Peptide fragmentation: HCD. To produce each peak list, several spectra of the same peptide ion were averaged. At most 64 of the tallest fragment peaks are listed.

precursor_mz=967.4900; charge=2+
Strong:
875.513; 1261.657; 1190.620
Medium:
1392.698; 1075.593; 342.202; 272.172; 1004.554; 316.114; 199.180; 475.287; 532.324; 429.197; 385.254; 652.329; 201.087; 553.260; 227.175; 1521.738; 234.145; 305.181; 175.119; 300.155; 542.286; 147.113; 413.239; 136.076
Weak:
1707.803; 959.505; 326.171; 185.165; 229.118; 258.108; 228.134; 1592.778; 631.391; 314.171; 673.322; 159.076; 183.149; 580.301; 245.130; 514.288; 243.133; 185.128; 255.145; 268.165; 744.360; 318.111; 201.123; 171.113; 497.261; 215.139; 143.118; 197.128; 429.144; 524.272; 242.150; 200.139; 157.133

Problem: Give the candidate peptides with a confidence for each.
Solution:
1) LLDAEMADAEPFVFLPR [confident, 99%]

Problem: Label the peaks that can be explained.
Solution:
175.119  y1
199.180  a2
201.087  internal AE
201.123  internal LD-CO
227.175  b2
229.118  internal LD
245.130  internal PF
255.145  y2-NH3
258.108  internal ADA
272.172  y2
300.155  internal LDA
316.114  internal DAE
318.111  internal MAD
342.202  b3
385.254  y3
413.239  b4
429.197  internal LDAE
514.288  a5
524.272  b5-H2O
532.324  y4
542.286  b5
631.391  y5
673.322  b6
744.360  b7
875.513  y7
1004.554  y8
1075.593  y9
1190.620  y10
1261.657  y11
1392.698  y12
1521.738  y13
1592.778  y14
1707.803  y15